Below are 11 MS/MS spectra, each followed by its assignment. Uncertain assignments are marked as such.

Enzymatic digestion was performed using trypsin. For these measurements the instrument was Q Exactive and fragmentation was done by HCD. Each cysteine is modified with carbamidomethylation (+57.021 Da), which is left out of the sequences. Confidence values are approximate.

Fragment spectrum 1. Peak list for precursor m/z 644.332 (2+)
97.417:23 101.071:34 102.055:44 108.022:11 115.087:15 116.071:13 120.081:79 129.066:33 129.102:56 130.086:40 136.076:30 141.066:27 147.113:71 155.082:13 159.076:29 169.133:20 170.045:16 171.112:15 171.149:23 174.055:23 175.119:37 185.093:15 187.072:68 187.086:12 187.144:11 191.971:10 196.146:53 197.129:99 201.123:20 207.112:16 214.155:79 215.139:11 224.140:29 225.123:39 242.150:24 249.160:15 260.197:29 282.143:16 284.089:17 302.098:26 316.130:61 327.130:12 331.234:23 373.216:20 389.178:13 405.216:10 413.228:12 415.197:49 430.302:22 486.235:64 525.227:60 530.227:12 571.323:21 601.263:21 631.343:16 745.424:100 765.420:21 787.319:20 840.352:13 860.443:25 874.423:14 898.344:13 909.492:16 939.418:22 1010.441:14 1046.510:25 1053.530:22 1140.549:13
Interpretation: QLGEDPW(+31.99)VAIK (confidence 90%)
Peak identities: y(1) at 147.113 | y(2) at 260.197 | y(3) at 331.234 | y(4) at 430.302 | y(6) at 745.424 | y(6)²⁺ at 373.216 | y(7) at 860.443 | y(9) at 1046.510 | b(2) at 242.150 | y(1)-H2O at 129.102 | y(1)-NH3 at 130.086 | y(5)-NH3 at 631.343 | b(2)-H2O at 224.140 | b(2)-NH3 at 225.123 | b(3)-NH3 at 282.143 | b(5)-H2O at 525.227 | b(7)-H2O at 840.352 | b(8)-H2O at 939.418 | a(1) at 101.071 | a(2) at 214.155 | internal GED-H2O at 284.089 | internal GED at 302.098 | internal PW(+31.99)V at 415.197 | internal PW(+31.99)VA at 486.235 | internal DPW(+31.99)V at 530.227 | E immonium at 102.055

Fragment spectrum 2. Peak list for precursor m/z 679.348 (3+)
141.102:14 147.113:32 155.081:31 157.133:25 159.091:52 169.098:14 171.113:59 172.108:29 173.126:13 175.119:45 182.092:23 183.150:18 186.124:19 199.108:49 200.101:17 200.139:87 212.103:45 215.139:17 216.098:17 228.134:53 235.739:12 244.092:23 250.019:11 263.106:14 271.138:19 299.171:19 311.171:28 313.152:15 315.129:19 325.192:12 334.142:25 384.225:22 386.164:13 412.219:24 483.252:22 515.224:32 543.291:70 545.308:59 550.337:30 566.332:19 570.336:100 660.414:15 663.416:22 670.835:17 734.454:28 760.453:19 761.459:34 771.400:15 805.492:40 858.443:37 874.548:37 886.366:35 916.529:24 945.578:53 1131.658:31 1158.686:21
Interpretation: QAAFDAEGNPTQAALGFAKK as its M+1 isotope (confidence 90%)
Peak identities: y(1) at 147.113 | y(5) at 550.337 | y(6) at 663.416 | y(7) at 734.454 | y(8) at 805.492 | y(11) at 1131.658 | y(11)²⁺ at 566.332 | b(2) at 200.101 | b(3) at 271.138 | y(9)-NH3 at 916.529 | b(2)-H2O at 182.092 | b(5)-H2O at 515.224 | b(9)-H2O at 886.366 | a(2) at 172.108 | internal NPT at 313.152 | internal AFD at 334.142 | internal QAAL at 384.225

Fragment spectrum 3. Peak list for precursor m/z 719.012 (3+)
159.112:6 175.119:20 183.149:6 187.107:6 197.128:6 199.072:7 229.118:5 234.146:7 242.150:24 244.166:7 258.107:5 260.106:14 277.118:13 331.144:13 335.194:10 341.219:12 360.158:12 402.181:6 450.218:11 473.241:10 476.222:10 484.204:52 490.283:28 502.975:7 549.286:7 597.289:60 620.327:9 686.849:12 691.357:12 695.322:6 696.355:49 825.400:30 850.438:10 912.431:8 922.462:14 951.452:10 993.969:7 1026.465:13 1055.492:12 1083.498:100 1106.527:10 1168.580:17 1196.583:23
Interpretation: MQAAFEQLQGQTEAAVDTSK as its M+2 isotope (confidence 90%)
Peak identities: y(2) at 234.146 | y(3) at 335.194 | y(4) at 450.218 | y(5) at 549.286 | y(6) at 620.327 | y(7) at 691.357 | y(11) at 1106.527 | b(2) at 260.106 | b(3) at 331.144 | b(4) at 402.181

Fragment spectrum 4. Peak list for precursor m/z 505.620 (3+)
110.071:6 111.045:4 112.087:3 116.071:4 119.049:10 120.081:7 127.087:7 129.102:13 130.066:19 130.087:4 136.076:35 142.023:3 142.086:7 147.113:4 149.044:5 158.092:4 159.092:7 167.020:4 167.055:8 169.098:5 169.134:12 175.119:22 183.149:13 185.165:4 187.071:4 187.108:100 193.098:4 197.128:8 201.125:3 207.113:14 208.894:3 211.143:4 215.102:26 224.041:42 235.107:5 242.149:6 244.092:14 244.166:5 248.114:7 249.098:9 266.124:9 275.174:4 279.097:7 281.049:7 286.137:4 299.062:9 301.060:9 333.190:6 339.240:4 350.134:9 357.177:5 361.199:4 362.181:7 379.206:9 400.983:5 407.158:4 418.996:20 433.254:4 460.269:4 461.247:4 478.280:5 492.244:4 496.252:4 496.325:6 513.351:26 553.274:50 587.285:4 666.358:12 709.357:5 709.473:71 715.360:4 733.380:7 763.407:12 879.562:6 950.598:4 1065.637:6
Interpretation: DVAYDAGLPVPLKR as its M+1 isotope (confidence 99%)
Peak identities: y(1) at 175.119 | y(4) at 513.351 | y(6) at 709.473 | y(8) at 879.562 | y(9) at 950.598 | y(10) at 1065.637 | b(2) at 215.102 | b(3) at 286.137 | y(1)-NH3 at 158.092 | y(4)-NH3 at 496.325 | a(2) at 187.108 | internal AGL at 242.149 | internal DAG at 244.092 | internal PLK at 339.240 | internal AYD at 350.134 | internal DAGL at 357.177 | internal YDAG at 407.158 | R-NH3 immonium at 112.087 | Y immonium at 136.076

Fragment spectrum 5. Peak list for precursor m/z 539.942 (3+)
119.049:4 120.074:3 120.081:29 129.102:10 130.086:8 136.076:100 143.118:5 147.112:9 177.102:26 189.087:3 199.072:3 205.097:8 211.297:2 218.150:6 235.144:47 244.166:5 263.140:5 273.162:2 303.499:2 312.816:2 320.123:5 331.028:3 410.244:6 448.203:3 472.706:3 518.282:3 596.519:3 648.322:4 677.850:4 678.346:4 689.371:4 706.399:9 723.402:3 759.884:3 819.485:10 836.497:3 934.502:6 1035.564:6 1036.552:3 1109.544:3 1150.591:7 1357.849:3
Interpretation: YVGFDTDIGRQFAK as its M+1 isotope (confidence 99%)
Peak identities: y(1) at 147.112 | y(2) at 218.150 | y(6) at 706.399 | y(7) at 819.485 | y(7)²⁺ at 410.244 | y(8) at 934.502 | y(9) at 1035.564 | y(9)²⁺ at 518.282 | y(10) at 1150.591 | y(12)²⁺ at 677.850 | b(2) at 263.140 | y(1)-H2O at 129.102 | y(1)-NH3 at 130.086 | y(6)-NH3 at 689.371 | a(2) at 235.144 | internal GF-CO at 177.102 | internal GF at 205.097 | internal GFD at 320.123 | F immonium at 120.081 | Y immonium at 136.076 | y(12)²⁺ isotope at 678.346

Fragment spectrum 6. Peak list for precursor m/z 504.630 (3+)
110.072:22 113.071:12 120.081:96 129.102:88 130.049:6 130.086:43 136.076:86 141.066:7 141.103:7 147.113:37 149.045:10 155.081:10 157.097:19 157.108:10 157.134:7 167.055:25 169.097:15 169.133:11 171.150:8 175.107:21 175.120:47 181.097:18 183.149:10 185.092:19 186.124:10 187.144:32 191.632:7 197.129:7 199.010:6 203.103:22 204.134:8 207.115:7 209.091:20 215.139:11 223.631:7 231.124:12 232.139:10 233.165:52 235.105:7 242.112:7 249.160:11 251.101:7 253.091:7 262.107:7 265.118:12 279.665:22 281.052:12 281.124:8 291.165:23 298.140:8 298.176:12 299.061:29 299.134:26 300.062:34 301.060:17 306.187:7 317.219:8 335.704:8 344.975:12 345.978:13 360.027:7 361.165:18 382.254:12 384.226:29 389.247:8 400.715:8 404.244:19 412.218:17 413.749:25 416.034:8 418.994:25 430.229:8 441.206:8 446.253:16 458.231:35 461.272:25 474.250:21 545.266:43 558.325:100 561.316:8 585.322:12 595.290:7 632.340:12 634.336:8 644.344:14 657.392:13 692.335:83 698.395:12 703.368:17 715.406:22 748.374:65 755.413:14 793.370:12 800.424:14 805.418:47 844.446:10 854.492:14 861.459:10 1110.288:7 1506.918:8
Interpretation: GVKHYLGVVPGSGIK as its M+1 isotope (confidence 99%)
Peak identities: y(1) at 147.113 | y(3) at 317.219 | y(4) at 404.244 | y(5) at 461.272 | y(6) at 558.325 | y(6)²⁺ at 279.665 | y(7) at 657.392 | b(2) at 157.097 | b(5) at 585.322 | b(6) at 698.395 | b(7) at 755.413 | b(8) at 854.492 | y(1)-NH3 at 130.086 | a(2) at 129.102 | internal PGS at 242.112 | internal PGSG at 299.134 | internal PGSGI at 412.218 | H immonium at 110.072 | Y immonium at 136.076

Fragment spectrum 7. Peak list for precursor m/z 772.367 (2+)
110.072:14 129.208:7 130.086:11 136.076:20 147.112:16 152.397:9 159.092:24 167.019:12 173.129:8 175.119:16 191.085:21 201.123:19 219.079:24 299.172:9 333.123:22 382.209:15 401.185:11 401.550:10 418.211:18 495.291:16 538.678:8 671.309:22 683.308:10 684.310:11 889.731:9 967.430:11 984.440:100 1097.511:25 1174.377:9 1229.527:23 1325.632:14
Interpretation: MSGGLLPSEGEFYR as its M+1 isotope (confidence 90%)
Peak identities: y(1) at 175.119 | y(5) at 671.309 | y(8) at 984.440 | y(9) at 1097.511 | b(2) at 219.079 | b(4) at 333.123 | y(8)-NH3 at 967.430 | a(2) at 191.085 | Y immonium at 136.076

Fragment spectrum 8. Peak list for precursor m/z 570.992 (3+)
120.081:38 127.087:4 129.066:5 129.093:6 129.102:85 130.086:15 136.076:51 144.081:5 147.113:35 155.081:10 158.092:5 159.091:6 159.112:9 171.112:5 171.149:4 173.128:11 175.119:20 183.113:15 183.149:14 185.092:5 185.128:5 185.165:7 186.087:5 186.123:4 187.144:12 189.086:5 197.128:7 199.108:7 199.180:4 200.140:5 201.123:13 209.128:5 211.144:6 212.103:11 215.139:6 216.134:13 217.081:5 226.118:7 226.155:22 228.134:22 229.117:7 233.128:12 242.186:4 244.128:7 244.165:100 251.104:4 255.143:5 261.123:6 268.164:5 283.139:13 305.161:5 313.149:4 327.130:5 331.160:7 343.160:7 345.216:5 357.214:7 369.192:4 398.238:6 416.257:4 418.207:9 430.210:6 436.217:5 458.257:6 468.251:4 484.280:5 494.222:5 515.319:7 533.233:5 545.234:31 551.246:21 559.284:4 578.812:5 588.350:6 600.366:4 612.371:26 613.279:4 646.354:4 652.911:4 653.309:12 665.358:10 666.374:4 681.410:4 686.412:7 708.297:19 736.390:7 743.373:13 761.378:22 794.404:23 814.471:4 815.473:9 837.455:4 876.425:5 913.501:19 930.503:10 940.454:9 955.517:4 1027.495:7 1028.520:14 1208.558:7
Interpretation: AGVITLKDPTN(+0.98)ALATPK (confidence 90%)
Peak identities: y(1) at 147.113 | y(2) at 244.165 | y(3) at 345.216 | y(4) at 416.257 | y(6) at 600.366 | y(9) at 913.501 | y(10) at 1028.520 | y(11)²⁺ at 578.812 | b(2) at 129.066 | b(3) at 228.134 | y(1)-H2O at 129.102 | y(1)-NH3 at 130.086 | y(2)-H2O at 226.155 | y(4)-H2O at 398.238 | a(3) at 200.140 | internal LKD at 357.214 | internal TLKD at 458.257

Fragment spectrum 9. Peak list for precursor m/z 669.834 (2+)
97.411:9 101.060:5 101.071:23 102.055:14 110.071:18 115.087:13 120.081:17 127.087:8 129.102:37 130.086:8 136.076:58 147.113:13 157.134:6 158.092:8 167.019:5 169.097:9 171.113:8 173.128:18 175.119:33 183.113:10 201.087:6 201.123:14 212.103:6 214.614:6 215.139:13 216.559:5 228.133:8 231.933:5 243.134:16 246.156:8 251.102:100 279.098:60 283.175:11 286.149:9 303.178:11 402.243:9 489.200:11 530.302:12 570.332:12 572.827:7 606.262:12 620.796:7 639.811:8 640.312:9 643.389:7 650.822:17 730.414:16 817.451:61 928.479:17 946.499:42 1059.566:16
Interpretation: DYLESSLQVQR as its M+1 isotope (confidence 90%)
Peak identities: y(1) at 175.119 | y(2) at 303.178 | y(3) at 402.243 | y(4) at 530.302 | y(5) at 643.389 | y(6) at 730.414 | y(7) at 817.451 | y(8) at 946.499 | y(9) at 1059.566 | b(2) at 279.098 | y(1)-NH3 at 158.092 | y(2)-NH3 at 286.149 | y(8)-H2O at 928.479 | a(2) at 251.102 | internal SL-CO at 173.128 | internal SL-H2O at 183.113 | internal SL at 201.123 | internal LE-CO at 215.139 | internal QV at 228.133 | internal LE at 243.134 | Q immonium at 101.071 | E immonium at 102.055 | Y immonium at 136.076

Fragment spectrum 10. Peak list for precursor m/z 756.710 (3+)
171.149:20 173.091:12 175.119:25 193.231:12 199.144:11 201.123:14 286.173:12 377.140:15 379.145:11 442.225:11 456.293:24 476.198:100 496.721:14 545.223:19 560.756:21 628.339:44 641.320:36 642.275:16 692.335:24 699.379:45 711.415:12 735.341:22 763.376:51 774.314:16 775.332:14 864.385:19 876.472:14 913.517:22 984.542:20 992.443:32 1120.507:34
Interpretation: ASRYEQEQQVATLAGDVVM(+15.99)R as its M+1 isotope (confidence 90%)
Peak identities: y(1) at 175.119 | y(6) at 692.335 | y(7) at 763.376 | y(8) at 876.472 | b(6) at 735.341 | b(7) at 864.385 | b(8) at 992.443 | b(8)²⁺ at 496.721 | b(9) at 1120.507 | b(9)²⁺ at 560.756 | y(4)-CH4SO at 456.293 | y(6)-CH4SO at 628.339 | y(7)-CH4SO at 699.379 | y(10)-CH4SO at 984.542 | internal ATL at 286.173

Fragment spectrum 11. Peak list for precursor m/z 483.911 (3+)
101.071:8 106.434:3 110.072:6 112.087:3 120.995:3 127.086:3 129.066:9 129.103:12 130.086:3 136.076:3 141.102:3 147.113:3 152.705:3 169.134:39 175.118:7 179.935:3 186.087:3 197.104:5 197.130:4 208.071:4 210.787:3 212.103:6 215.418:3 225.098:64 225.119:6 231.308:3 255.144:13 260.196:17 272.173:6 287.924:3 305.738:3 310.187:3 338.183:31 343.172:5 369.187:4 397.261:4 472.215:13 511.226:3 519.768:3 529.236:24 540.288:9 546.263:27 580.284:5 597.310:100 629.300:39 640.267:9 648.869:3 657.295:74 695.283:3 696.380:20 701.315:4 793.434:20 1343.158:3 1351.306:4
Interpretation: none found